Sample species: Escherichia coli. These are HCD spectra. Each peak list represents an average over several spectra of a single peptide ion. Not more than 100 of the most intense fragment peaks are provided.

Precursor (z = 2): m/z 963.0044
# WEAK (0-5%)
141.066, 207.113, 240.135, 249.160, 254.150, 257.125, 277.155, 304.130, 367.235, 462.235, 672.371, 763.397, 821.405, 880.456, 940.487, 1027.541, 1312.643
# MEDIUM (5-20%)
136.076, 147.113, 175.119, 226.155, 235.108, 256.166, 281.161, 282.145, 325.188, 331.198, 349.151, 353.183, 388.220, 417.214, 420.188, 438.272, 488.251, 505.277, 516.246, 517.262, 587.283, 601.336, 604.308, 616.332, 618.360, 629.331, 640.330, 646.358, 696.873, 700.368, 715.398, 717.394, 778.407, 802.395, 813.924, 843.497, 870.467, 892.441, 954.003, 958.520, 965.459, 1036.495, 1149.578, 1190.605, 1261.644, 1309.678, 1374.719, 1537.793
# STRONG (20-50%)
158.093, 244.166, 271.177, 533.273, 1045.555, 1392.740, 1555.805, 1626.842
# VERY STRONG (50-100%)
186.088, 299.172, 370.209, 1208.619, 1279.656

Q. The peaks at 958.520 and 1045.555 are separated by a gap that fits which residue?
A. Observed 87.035, residue mass 87.032, matched to serine (S).

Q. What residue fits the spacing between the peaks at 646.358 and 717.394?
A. gap=71.036; residue=alanine (A); residue mass=71.037

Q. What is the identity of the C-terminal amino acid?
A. Lysine [K].

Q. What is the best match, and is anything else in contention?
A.
#1 NALAYLAYSDKVVEGSPK: 0.99

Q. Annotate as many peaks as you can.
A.
| m/z | ion |
|---|---|
| 147.11 | y1+ |
| 244.17 | y2+ |
| 331.20 | y3+ |
| 388.22 | y4+ |
| 517.26 | y5+ |
| 616.33 | y6+ |
| 715.40 | y7+ |
| 843.50 | y8+ |
| 958.52 | y9+ |
| 1045.56 | y10+ |
| 1208.62 | y11+ |
| 1279.66 | y12+ |
| 640.33 | y12++ |
| 1392.74 | y13+ |
| 696.87 | y13++ |
| 1555.81 | y14+ |
| 778.41 | y14++ |
| 1626.84 | y15+ |
| 813.92 | y15++ |
| 870.47 | y16++ |
| 186.09 | b2+ |
| 299.17 | b3+ |
| 370.21 | b4+ |
| 533.27 | b5+ |
| 646.36 | b6+ |
| 717.39 | b7+ |
| 880.46 | b8+ |
| 1309.68 | b12+ |
| 1537.79 | b14+ |
| 226.16 | y2-H2O+ |
| 1027.54 | y10-H2O+ |
| 1190.61 | y11-H2O+ |
| 1261.64 | y12-H2O+ |
| 1374.72 | y13-H2O+ |
| 281.16 | b3-H2O+ |
| 282.15 | b3-NH3+ |
| 353.18 | b4-NH3+ |
| 516.25 | b5-NH3+ |
| 629.33 | b6-NH3+ |
| 700.37 | b7-NH3+ |
| 158.09 | a2+ |
| 271.18 | a3+ |
| 505.28 | a5+ |
| 618.36 | a6+ |
| 954.00 | precursor-H2O++ |
| 207.11 | internal AY-CO |
| 235.11 | internal AY |
| 249.16 | internal YL-CO |
| 256.17 | internal ALA |
| 277.16 | internal YL |
| 136.08 | Y immonium |

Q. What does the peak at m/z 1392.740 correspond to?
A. The identity of the m/z 1392.740 peak is y13+: the last 13 residues (LAYSDKVVEGSPK), charge 1+.

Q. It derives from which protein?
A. Protein CreA (creA, P0AE91), residues 127 to 144.